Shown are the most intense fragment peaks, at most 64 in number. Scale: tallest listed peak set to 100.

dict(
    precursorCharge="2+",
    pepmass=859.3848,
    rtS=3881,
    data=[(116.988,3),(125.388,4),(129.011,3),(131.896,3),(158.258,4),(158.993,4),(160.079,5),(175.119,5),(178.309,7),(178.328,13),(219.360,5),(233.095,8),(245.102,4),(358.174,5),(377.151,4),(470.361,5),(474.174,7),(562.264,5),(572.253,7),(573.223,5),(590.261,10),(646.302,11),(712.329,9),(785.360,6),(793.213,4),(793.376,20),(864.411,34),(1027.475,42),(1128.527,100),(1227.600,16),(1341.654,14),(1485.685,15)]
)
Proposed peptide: MTGSNVTYAFC[Nethylmaleimide]GSVR
ID confidence: 0.99
Other contenders: none
Molecular formula: C73H112N20O24S2
Monoisotopic mass: 1716.7600 Da
Precursor error: -2.9 ppm
Explained intensity: 81%
Backbone bonds with an ion: 9 of 14
Precursor neutral mass: 1716.755 Da
Order taken from the database: M1-T2, G3-S4, C11-V14
Peak assignments:
175.119  y1
233.095  b2
358.174  int(GSNV)
377.151  b4
474.174  b5-17
562.264  a6
572.253  b6-18
573.223  b6-17
590.261  b6
646.302  y5
785.360  y14-17(2+)
793.376  y6
864.411  y7
1027.475  y8
1128.527  y9
1227.600  y10
1341.654  y11
1485.685  y13

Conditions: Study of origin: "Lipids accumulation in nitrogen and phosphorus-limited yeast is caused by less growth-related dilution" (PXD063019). The study's record names Yarrowia lipolytica and Rhodotorula toruloides. Conditions of this sample: strain: IFO0880; material: cells; method: label-free data-dependent acquisition, Orbitrap Fusion Lumos. Proteins were proteolysed with trypsin. For these spectra the fragmentation method was HCD.